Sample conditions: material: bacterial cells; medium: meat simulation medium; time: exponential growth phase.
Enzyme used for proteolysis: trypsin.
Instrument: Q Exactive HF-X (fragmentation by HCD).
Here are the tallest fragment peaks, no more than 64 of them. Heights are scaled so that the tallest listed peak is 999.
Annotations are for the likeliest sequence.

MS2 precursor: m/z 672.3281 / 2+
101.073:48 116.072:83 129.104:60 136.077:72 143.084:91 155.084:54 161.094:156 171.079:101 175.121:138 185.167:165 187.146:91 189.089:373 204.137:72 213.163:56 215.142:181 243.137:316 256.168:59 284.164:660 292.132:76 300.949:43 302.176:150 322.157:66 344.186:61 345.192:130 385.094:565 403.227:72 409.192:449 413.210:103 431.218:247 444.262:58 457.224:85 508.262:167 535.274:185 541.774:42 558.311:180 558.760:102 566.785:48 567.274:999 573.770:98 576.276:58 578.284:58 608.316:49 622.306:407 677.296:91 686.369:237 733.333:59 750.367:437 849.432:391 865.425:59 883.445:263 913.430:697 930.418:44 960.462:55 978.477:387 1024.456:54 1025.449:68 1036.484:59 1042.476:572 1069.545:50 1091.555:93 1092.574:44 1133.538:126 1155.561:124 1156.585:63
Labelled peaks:
- y1+ +R, 175.121
- y2+ +M(ox), 322.157
- y3+ +S, 409.192
- y4+ +V, 508.262
- y5+ +N, 622.306
- y6+ +Q, 750.367
- y7+ +Y, 913.430
- y7++, 457.224
- y8+ +E, 1042.476
- y9+ +I, 1155.561
- y9++, 578.284
- b2+ +ST, 189.089
- b3+ +I, 302.176
- b4+ +E, 431.218
- y3-CH4SO+, 345.192
- y4-CH4SO+, 444.262
- y6-CH4SO+, 686.369
- y6-NH3+, 733.333
- y7-CH4SO+, 849.432
- y8-CH4SO+, 978.477
- y8-NH3+, 1025.449
- b2-H2O+, 171.079
- b3-H2O+, 284.164
- b4-H2O+, 413.210
- b5-H2O+, 576.276
- a2+, 161.094
- a4+, 403.227
- int(TI-CO), 187.146
- int(TI), 215.142
- int(IE), 243.137
- int(YQ), 292.132
- int(TIE), 344.186
- immonium Q, 101.073
- immonium Y, 136.077
Peptide matches:
  STIEYQNVSM(ox)R (confidence 99%)
PTMs: oxidation on M10 | Elemental formula: C55H90N16O21S | Precursor mass error: +17.1 ppm | Share of listed intensity explained: 65% | Cleavages seen: 9 of 10 | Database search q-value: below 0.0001 | Protein: Transcriptional regulator (KIJ07_04630, A0ABS7V431) | Protein positions: 6-16 | Observed mass: 1342.642 Da